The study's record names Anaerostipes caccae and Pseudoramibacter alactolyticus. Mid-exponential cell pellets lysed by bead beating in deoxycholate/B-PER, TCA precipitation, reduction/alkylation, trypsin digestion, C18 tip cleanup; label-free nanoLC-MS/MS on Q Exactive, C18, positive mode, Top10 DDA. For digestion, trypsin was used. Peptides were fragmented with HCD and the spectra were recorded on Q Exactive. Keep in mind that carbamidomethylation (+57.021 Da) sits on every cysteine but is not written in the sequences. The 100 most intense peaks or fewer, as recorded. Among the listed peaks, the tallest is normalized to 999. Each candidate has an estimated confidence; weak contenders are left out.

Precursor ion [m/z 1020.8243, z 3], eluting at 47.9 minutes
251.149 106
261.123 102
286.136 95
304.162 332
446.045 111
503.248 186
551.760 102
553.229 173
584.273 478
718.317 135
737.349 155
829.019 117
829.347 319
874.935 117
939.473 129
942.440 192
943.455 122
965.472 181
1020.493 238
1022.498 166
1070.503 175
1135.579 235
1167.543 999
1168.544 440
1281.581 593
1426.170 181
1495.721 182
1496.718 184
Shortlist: {"LPYEYALDGISNTQTINPGALGHSEDER": "very likely"}
Modifications: none
Monoisotopic mass: 3059.4472 Da
Precursor mass error: +1.3 ppm
Explained intensity: 78%
Cleavages seen: 12 of 27
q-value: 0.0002
Protein match: Formate acetyltransferase (pflB, E6MHQ6)
Protein's organism: Pseudoramibacter alactolyticus
Order not shown by the fragments: L1-E4, Y5-A6, L7-D8, S11-Q14, T15-I16, G19-A20, G22-D26, E27-R28
Interpreted peaks:
  304.162 y2
  829.347 y7
  942.440 y8
  1070.503 y10
  1167.543 y11
  584.273 y11++
  1281.581 y12
  1495.721 y14
  503.248 b4
  737.349 b6
  965.472 b8
  1022.498 b9
  1135.579 b10
  261.123 internal PY
  553.229 internal PYEY
  1168.544 y11 isotope
  1496.718 y14 isotope